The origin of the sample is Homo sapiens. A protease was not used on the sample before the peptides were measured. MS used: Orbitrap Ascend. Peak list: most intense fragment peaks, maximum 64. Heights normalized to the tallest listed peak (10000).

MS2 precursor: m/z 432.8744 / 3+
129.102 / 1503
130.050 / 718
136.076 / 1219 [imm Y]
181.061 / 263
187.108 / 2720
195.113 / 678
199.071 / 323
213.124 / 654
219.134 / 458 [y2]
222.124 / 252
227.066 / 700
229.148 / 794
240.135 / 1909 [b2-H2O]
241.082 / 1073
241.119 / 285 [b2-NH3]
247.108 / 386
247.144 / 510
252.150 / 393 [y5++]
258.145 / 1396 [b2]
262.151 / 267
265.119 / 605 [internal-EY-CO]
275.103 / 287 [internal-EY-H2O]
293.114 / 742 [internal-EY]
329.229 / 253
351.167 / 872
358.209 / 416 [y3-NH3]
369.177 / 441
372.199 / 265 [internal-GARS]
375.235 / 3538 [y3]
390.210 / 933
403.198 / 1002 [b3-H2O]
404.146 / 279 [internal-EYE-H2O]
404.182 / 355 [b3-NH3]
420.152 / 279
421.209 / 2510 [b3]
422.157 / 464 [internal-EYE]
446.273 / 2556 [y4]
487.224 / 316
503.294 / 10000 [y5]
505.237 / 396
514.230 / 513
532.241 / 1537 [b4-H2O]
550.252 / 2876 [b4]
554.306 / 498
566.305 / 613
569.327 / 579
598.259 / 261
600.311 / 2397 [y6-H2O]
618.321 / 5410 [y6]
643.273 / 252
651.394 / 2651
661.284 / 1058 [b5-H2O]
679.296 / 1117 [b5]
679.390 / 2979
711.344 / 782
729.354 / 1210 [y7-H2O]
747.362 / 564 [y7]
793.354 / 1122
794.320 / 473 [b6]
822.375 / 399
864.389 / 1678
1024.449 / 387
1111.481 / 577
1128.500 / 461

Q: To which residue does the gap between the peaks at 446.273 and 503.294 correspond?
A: Gap: 57.021 | Match: glycine (G) | Residue mass: 57.021

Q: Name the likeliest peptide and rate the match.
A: {"KEYEEDGARSI": "99%"}